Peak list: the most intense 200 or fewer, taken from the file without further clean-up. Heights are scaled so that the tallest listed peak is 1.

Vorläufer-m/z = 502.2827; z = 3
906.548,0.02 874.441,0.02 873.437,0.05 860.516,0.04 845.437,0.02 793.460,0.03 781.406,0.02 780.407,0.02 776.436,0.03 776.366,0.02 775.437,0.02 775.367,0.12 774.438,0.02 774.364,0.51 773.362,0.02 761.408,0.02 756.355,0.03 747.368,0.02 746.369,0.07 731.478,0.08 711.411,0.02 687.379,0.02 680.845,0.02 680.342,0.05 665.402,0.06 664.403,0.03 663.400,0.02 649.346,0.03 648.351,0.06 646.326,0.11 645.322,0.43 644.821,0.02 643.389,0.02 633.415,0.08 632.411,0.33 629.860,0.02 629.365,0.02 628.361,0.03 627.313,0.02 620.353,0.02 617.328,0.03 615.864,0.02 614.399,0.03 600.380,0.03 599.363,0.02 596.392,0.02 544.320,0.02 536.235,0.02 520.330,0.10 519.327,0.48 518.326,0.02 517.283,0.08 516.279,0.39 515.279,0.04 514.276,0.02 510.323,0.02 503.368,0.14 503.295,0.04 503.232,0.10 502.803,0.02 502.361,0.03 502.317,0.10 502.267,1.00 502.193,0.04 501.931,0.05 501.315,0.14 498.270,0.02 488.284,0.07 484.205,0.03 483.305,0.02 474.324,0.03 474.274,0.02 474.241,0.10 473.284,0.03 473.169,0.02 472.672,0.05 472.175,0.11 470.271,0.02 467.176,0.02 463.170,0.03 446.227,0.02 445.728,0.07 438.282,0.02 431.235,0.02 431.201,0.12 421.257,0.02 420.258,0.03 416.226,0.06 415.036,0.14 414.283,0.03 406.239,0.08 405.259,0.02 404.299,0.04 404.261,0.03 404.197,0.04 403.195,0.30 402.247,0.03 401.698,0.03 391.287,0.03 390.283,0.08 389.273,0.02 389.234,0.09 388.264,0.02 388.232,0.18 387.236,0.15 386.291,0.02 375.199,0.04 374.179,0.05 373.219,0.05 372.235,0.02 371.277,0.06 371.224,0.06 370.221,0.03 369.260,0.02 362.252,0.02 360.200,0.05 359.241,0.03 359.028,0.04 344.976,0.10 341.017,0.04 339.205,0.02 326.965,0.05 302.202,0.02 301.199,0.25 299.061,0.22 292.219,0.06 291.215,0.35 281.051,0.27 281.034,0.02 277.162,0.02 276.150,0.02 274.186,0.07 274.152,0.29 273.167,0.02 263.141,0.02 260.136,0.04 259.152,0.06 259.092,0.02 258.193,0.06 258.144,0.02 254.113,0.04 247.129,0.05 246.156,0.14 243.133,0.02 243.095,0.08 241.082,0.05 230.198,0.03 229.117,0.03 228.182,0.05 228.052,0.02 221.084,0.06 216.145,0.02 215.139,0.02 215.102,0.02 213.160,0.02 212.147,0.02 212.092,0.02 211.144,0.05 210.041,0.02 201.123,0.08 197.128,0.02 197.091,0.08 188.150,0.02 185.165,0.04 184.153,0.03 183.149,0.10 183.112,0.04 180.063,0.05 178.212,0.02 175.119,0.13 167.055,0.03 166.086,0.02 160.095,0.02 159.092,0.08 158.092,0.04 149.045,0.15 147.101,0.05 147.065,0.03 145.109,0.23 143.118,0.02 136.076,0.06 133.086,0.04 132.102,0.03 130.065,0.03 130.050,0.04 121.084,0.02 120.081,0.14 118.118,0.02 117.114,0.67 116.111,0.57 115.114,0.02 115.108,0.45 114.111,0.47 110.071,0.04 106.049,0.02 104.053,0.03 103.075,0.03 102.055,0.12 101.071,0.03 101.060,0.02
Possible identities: {"[iTRAQ4plex]-EELEEVIK[iTRAQ4plex]DI": "confident"}
Mods: an iTRAQ 4-plex tag on the N-terminus and an iTRAQ 4-plex tag on K8
Calculated mass: 1503.8276 Da
Mass error: -0.9 ppm
Explained intensity: 45%
Backbone bonds with an ion: 9 of 9
From protein: Proteasome subunit alpha type-5 (Psma5, Q9Z2U1)
Residues: 232-241
Neutral mass: 1503.826 Da
Order not fixed by the main ion series: none
Matched peaks: 117.11 is reporter, 116.11 is reporter, 774.36 is b5, 519.33 is y3, 114.11 is reporter, 115.11 is reporter, 645.32 is b4, 516.28 is b3, 632.41 is y4, 403.20 is b2, 274.15 is b1, 145.11 is tag ion, 501.32 is y3-H2O, 246.16 is a1, 775.37 is b5 isotope, 102.06 is Imm-E, 646.33 is b4 isotope, 520.33 is y3 isotope, 731.48 is y5, 517.28 is b3 isotope, 633.42 is y4 isotope, 746.37 is a5, 488.28 is a3, 247.13 is y2, 873.44 is b6, 375.20 is a2, 860.52 is y6, 404.20 is b2 isotope, 600.38 is int VIK[iTRAQ4plex]D, 617.33 is a4, 756.36 is b5-H2O, 132.10 is y1, 614.40 is y4-H2O, 229.12 is y2-H2O, 687.38 is b9++, 627.31 is b4-H2O, 845.44 is a6, 115.11 is reporter, 747.37 is a5 isotope, 118.12 is reporter isotope, 776.37 is b5 2nd isotope, 498.27 is b3-H2O, 874.44 is b6 isotope

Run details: The material is from Mus musculus. Recorded for this sample: material: sperm; itraq mix: Cmtm4 knockout and wild type. The proteins underwent trypsin digestion. The mass spectrometer was Q Exactive.